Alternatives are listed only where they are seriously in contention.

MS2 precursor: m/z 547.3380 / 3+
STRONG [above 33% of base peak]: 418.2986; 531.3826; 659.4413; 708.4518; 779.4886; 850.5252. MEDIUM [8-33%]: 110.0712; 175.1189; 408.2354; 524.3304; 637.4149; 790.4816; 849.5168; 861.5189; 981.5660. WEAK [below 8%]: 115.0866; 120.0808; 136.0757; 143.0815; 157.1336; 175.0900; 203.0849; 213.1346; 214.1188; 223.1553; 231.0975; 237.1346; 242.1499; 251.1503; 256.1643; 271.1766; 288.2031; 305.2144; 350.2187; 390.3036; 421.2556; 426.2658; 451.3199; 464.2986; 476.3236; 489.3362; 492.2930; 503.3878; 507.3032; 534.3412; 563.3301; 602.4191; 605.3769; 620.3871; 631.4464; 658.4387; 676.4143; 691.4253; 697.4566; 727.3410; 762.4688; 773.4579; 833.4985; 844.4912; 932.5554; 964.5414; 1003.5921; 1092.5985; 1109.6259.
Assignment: (+304.21)-LIQMAAALVHIR [99%]
Precursor error: -0.4 ppm
Bond coverage: 11 of 11
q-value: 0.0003
Protein: 2',5'-phosphodiesterase 12 (Pde12, Q6AXQ5)
Position in protein: 467-478
Observed mass: 1638.992 Da
Order not shown by the fragments: none
Ions assigned:
- 110.0712: imm. H
- 115.0866: internal AA-CO
- 143.0815: internal AA
- 175.0900: internal MA-CO
- 175.1189: y1
- 203.0849: internal MA
- 213.1346: y3^2+
- 214.1188: internal AAA
- 223.1553: internal HI-CO
- 237.1346: internal VH
- 242.1499: internal IQ
- 251.1503: internal HI
- 256.1643: internal AAL
- 271.1766: y2-NH3
- 288.2031: y2
- 305.2144: whole tag
- 350.2187: internal LVH
- 390.3036: a1
- 408.2354: y3-NH3
- 418.2986: b1
- 421.2556: internal ALVH
- 503.3878: a2
- 507.3032: y4-NH3
- 524.3304: y4
- 531.3826: b2
- 620.3871: y5-NH3
- 631.4464: a3
- 637.4149: y5
- 659.4413: b3
- 691.4253: y6-NH3
- 708.4518: y6
- 762.4688: y7-NH3
- 773.4579: b4-NH3
- 779.4886: y7
- 790.4816: b4
- 833.4985: y8-NH3
- 844.4912: b5-NH3
- 850.5252: y8
- 861.5189: b5
- 932.5554: b6
- 964.5414: y9-NH3
- 981.5660: y9
- 1003.5921: b7
- 1092.5985: y10-NH3
- 1109.6259: y10

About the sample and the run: The sample under study is from Rattus norvegicus. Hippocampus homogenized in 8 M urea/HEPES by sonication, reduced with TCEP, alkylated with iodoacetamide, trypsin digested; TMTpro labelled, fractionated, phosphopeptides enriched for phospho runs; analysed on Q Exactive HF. Sample conditions: material: hippocampus; time: aged (70 weeks old at start); tmt mix: ethanol gavage and water gavage rats; fraction: 13. Digestion enzyme: trypsin. The data come from Q Exactive HF.